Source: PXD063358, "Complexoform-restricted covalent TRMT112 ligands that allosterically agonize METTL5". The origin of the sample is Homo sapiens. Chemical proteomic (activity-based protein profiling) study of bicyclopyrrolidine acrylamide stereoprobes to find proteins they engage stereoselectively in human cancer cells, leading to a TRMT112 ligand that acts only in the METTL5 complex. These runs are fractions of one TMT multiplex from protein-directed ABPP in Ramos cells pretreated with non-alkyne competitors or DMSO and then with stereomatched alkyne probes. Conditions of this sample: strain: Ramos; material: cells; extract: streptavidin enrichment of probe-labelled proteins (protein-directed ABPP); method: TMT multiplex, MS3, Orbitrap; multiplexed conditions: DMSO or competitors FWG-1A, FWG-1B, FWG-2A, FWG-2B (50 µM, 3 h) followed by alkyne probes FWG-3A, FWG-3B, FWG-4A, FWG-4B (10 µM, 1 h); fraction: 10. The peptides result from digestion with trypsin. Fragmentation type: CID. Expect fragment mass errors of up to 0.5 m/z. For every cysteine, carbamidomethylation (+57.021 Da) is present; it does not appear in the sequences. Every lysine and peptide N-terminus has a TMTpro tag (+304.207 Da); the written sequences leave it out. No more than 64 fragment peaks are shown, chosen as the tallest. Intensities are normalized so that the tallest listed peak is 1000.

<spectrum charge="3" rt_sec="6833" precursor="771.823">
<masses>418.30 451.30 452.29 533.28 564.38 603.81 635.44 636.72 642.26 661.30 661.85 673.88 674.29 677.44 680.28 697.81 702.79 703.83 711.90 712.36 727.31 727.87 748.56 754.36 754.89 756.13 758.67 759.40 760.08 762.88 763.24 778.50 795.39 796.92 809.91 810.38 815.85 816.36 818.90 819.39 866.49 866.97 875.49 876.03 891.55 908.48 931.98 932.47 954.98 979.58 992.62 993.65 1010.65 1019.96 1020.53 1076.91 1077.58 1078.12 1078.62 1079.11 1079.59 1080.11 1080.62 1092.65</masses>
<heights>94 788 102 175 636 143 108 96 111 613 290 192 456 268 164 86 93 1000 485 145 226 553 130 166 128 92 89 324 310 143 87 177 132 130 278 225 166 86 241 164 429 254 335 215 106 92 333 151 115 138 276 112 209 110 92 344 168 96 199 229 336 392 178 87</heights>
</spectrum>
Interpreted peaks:
451.30	y1
564.38	y2
661.30	b6++
711.90	b7++
875.49	b10++
931.98	b11++
992.62	y6
677.44	y3
818.90	b9++
778.50	y4
1077.58	b4
603.81	b5++
993.65	y6 isotope
891.55	y5 or y10++
452.29	y1 isotope
418.30	b1
Sequence: LNKLEDTITLIK
Confidence in the match: 0.99
Elemental formula: C87[13C]21H188N18[15N]6O29
Monoisotopic mass: 2312.4501 Da
Explained intensity: 33%
Cleavages seen: 9 of 11
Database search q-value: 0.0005